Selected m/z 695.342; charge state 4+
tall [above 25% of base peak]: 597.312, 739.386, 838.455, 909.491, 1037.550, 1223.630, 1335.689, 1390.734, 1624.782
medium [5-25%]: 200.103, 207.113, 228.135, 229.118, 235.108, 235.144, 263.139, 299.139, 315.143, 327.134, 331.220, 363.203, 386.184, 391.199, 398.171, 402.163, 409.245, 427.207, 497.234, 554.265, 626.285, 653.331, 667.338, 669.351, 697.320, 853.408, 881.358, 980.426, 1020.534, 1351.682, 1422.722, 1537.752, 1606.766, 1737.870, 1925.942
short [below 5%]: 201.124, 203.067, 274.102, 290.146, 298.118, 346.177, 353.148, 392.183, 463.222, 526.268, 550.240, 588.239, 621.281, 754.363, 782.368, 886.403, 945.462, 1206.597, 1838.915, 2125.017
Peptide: GVAYYVEASTLSDAQWQAVAAGLHDR, probability 0.99
Calculated monoisotopic mass: 2777.3409 Da; Share of listed intensity explained: 72%; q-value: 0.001; Protein match: Phosphoribosylformylglycinamidine synthase (purL, A0A7H8UE33); Position in protein: 109-134; Species: Enterobacter cloacae; Order taken from the database: G1-A3, G22-L23, D25-R26
Ions assigned: 200.103 AQ internal | 201.124 LS internal | 203.067 SD internal | 207.113 AY-28 internal | 228.135 b3 | 229.118 VE internal | 235.108 AY internal | 235.144 YV-28 internal | 263.139 YV internal | 274.102 SDA internal | 290.146 y2 | 299.139 YY-28 internal | 315.143 QW internal | 327.134 YY internal | 363.203 a4 | 386.184 AQW internal | 391.199 b4 | 392.183 YVE internal | 398.171 AYY internal | 402.163 SDAQ internal | 427.207 y3 | 463.222 YVEA internal | 526.268 a5 | 554.265 b5 | 597.312 y5 | 653.331 b6 | 667.338 y12-18^2 | 739.386 y7 | 782.368 b7 | 838.455 y8 | 853.408 b8 | 909.491 y9 | 1037.550 y10 | 1206.597 y11-17 | 1223.630 y11 | 1351.682 y12 | 1422.722 y13 | 1537.752 y14 | 1606.766 y15-18 | 1624.782 y15 | 1737.870 y16 | 1838.915 y17 | 1925.942 y18

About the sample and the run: Sample: Enterobacter cloacae. The protein sample was treated with trypsin for digestion. The measurements were made on Q Exactive Plus. Fragment peaks have been charge-reduced to 1+ wherever their charge could be determined.